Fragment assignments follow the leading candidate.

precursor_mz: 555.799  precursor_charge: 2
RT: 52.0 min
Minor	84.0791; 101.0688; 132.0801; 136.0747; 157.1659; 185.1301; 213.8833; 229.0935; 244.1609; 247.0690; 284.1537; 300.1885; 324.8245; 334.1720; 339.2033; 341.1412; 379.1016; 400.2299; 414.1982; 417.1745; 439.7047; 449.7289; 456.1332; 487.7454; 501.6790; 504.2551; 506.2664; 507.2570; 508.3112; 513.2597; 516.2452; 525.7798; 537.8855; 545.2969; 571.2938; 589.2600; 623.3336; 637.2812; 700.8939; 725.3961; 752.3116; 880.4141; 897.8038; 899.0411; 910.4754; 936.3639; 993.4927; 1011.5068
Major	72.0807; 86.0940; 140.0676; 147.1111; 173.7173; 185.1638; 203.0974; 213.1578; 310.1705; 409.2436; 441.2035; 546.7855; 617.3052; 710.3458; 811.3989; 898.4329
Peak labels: y1 +K 147.1111; y2 +Y 310.1705; y3 +V 409.2436; y4 +V 508.3112; y5 +D 623.3336; y7 +GM 811.3989; y8 +S 898.4329; y8(2+) 449.7289; y9 +L 1011.5068; y9(2+) 506.2664; b2 +VL 213.1578; b3 +S 300.1885; y8-18 880.4141; y8-17(2+) 441.2035; y9-18 993.4927; b4-18 339.2033; a2 185.1638; prec-18(2+) 546.7855; Imm-V 72.0807; Imm-K-17 84.0791; Imm-L/I 86.0940; Imm-Y 136.0747
Potential peptides:
- VLSGMDVVYK, probability 99%
Modifications: none; Elemental formula: C50H83N11O15S; Calculated monoisotopic mass: 1109.5791 Da; Matched intensity: 57%; Cleavages seen: 8 of 9; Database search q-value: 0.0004; Protein match: Peptidyl-prolyl cis-trans isomerase (L484_022005, W9RP45); Location: 170-179; Neutral mass: 1109.583 Da; Order taken from the database: G4-M5

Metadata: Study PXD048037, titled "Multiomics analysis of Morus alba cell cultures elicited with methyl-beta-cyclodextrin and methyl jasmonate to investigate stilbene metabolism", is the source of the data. The material is from Morus alba. Sample conditions: material: suspension culture cells; extract: total protein, phenol extraction, tryptic digest. Digested with trypsin. MS instrument: 6550 iFunnel Q-TOF LC/MS | fragmentation: CID.